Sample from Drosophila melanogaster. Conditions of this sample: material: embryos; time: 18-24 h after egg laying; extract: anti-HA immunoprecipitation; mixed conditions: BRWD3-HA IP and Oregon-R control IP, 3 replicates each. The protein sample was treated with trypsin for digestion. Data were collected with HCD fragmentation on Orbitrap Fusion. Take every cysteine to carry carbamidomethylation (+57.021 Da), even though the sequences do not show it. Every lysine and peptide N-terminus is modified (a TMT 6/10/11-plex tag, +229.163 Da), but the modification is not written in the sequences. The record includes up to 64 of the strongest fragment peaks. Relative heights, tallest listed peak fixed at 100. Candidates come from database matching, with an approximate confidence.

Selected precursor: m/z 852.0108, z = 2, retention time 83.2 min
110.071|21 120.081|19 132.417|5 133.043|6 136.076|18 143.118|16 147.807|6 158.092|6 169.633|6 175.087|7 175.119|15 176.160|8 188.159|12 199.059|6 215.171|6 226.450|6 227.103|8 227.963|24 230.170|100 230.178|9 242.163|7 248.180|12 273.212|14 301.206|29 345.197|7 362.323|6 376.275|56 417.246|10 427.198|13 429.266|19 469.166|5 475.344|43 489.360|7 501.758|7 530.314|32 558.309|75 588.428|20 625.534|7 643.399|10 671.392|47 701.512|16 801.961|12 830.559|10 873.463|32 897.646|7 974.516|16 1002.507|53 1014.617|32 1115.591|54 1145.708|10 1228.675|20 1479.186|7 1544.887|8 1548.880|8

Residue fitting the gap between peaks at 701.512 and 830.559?
The gap is 129.047, which matches glutamate (E), residue mass 129.043.

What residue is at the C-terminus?
It is lysine (K).

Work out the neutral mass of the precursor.
Evaluating 2 × (m/z − 1.00728) gives 1702.007 Da.

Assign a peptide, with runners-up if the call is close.
AQELW[Oxidation]ELIVK
Confidence: 0.90

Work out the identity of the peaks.
- tag ion, 230.170
- a1, 273.212
- b1, 301.206
- y1, 376.275
- b2, 429.266
- y2, 475.344
- a3, 530.314
- b3, 558.309
- y3, 588.428
- a4, 643.399
- b4, 671.392
- y4, 701.512
- y5, 830.559
- b5, 873.463
- a6, 974.516
- b6, 1002.507
- y6-H2O, 1014.617
- b7, 1115.591
- y7, 1145.708
- b8, 1228.675

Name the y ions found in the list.
y1, y2, y3, y4, y5 and y7.

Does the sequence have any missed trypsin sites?
Missed sites: 0.